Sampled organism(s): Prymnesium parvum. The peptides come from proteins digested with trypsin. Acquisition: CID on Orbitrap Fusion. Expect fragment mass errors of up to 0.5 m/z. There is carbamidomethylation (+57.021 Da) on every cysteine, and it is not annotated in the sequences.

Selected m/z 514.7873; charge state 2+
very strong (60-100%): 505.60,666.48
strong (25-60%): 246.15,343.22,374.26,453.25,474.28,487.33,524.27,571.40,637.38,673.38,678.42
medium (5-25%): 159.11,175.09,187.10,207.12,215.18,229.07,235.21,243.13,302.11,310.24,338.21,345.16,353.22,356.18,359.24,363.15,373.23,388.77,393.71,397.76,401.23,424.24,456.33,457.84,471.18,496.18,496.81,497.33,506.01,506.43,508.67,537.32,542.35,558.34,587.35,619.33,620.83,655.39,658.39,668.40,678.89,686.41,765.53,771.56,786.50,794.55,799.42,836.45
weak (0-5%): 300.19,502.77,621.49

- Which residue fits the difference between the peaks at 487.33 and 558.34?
  The step is 71.01; alanine (A) has residue mass 71.04 and matches it.

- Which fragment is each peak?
    175.09 y1 +R
  246.15 y2 +A
  374.26 y3 +Q
  487.33 y4 +L
  558.34 y5 +A
  673.38 y6 +D
  786.50 y7 +I
  393.71 y7(2+)
  243.13 b2 +EL
  471.18 b4 +ID
  542.35 b5 +A
  338.21 b3-H2O
  453.25 b4-H2O
  524.27 b5-H2O
  637.38 b6-H2O
  765.53 b7-H2O
  836.45 b8-H2O
  215.18 a2
  356.18 b3 or y3-H2O
  505.60 prec-H2O(2+)

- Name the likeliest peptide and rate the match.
  #1 ELIDALQAR (0.99)

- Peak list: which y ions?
  y1, y2, y3, y4, y5, y6 and y7.